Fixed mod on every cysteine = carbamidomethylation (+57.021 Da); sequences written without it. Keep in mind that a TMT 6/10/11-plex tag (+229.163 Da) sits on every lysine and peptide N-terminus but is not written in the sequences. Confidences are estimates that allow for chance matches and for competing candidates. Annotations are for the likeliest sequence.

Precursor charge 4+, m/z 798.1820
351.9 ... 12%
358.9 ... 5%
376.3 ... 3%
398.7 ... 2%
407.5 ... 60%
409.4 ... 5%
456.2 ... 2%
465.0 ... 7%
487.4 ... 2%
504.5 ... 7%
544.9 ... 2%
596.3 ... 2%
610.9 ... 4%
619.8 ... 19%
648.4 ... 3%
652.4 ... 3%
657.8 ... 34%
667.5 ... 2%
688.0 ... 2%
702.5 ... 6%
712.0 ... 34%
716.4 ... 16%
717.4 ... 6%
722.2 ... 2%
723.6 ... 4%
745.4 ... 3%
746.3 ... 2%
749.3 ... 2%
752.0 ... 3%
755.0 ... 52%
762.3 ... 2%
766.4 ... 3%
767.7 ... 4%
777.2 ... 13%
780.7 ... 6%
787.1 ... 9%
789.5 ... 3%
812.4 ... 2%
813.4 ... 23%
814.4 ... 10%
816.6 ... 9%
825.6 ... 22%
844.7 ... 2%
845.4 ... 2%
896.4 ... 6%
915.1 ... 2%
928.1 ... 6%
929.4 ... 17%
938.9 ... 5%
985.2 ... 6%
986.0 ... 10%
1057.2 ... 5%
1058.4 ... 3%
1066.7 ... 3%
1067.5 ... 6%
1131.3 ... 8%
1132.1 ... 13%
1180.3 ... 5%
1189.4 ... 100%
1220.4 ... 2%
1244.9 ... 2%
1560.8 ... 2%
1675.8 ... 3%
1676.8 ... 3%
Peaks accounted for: y1 (376.3) | y2 (504.5) | y4 (716.4) | y4^2+ (358.9) | y5 (813.4) | y5^2+ (407.5) | y6^2+ (465.0) | y8^2+ (610.9) | y13^2+ (844.7) | y19^2+ (1244.9) | b2 (702.5) | b2^2+ (351.9) | b3^2+ (409.4) | b5^2+ (652.4) | b7^2+ (723.6) | b9^2+ (816.6) | b12^2+ (929.4) | b12^3+ (619.8) | b13^2+ (986.0) | b13^3+ (657.8) | b14^3+ (712.0) | b15^2+ (1132.1) | b15^3+ (755.0) | b16^2+ (1189.4) | b17^3+ (825.6) | b16-H2O^2+ (1180.3) | b16-H2O^3+ (787.1) | a3 (789.5) | y4 13C (717.4) | y5 13C (814.4)
Proposed peptide: KN[Deamidated]DKEAAGEGPALYEDPPDQK
P(correct): 98%
Chemical formula: C129[13C]16H229N29[15N]4O46
Error: -0.7 ppm
Backbone bonds with an ion: 14 of 20
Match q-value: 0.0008
From protein: DNA repair nuclease/redox regulator APEX1 (APEX1, P27695)
Residues: 32-52
Taxon: Homo sapiens

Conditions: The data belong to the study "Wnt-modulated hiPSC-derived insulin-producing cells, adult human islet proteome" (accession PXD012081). Source species: Homo sapiens. The sample: run type: fraction series; material: hiPSC-derived pancreatic endocrine cells and adult pancreatic islets (mixed in TMT pool); extract: basic pH reversed-phase peptide fraction. The protease here was trypsin. Instrument and fragmentation method: Orbitrap Fusion, CID. Expect fragment mass errors of up to 0.5 m/z.